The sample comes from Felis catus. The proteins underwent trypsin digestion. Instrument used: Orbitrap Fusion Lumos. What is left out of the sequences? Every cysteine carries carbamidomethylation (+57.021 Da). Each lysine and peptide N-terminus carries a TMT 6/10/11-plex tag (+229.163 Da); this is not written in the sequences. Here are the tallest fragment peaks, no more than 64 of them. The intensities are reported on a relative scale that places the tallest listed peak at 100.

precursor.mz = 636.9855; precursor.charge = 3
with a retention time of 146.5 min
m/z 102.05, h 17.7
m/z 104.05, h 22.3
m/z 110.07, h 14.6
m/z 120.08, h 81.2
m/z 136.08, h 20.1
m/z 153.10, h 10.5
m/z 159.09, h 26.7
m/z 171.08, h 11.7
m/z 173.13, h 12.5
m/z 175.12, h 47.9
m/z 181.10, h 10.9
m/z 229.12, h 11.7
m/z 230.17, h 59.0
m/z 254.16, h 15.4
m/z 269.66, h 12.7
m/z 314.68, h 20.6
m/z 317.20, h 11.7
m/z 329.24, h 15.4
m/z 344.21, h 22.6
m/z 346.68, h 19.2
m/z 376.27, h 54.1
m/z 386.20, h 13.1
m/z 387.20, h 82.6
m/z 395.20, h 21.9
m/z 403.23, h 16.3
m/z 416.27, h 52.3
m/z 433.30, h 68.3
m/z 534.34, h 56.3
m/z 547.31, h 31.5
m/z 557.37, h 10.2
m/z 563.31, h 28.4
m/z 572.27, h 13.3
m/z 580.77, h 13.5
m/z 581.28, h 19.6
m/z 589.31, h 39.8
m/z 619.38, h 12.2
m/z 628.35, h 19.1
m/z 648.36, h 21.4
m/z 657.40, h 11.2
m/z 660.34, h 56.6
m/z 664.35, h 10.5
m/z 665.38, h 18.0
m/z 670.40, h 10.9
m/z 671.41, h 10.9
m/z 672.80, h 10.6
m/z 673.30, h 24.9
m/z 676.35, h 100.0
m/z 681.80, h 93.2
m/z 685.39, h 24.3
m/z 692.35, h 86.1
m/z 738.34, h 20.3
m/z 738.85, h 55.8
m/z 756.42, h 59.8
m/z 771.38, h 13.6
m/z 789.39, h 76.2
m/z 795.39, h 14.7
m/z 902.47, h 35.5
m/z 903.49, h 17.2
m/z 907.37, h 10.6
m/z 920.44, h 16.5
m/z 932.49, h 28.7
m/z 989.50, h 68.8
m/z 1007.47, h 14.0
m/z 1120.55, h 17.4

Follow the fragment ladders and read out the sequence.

Neutral mass 1907.935 Da (precursor m/z 636.9855, 3+).

y ions, from the C-terminus, starting at water plus a proton (19.018):
y1 175.12: +156.10 = R
y3 403.23: +228.11 = maybe D + L/I, or E + V, or M + P; order not shown
y4 589.31: +186.08 = W
y5 660.34: +71.03 = A
y7 902.47: +242.13 = maybe E + L/I; order not shown
y8 989.50: +87.03 = S
Beyond the last y ion, up to the whole peptide (MH+): 919.44 = a gap, not read here

b ladder from the N-terminus, baseline proton = 1.007:
b1 317.20: +316.19 = S with the terminal +229.16
b2 416.27: +99.07 = V
b3 563.31: +147.04 = M(+15.99)
b4 692.35: +129.04 = E
b6 920.44: +228.09 = maybe M + P, or N + N; order not shown
b7 1007.47: +87.03 = S
b8 1120.55: +113.08 = L/I

Joining the ladders at b 1120.55 and y 660.34: 129.06 = E

These steps get as far as SVM(+15.99)E[228.09 Da]SLEAW[228.11 Da]R, leaving the gaps open. L = Leu or Ile.

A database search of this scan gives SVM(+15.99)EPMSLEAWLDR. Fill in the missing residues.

PM weighs 228.093, for the gap of 228.09.
LD weighs 228.111, for the gap of 228.11.
Peptide mass: 1907.932 Da (calculated).

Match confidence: 0.90
Not ruled out: SVMEPM(+15.99)SLEAWLDR, probability 0.05
Fragment ions, assuming the first:
* 102.05 = imm(E)
* 104.05 = imm(M)
* 159.09 = imm(W)
* 175.12 = y1
* 230.17 = whole tag
* 317.20 = b1
* 386.20 = y3-NH3
* 403.23 = y3
* 416.27 = b2
* 563.31 = b3
* 589.31 = y4
* 628.35 = b4-CH4SO
* 660.34 = y5
* 664.35 = a4
* 692.35 = b4
* 902.47 = y7
* 920.44 = b6
* 989.50 = y8
* 1007.47 = b7
* 1120.55 = b8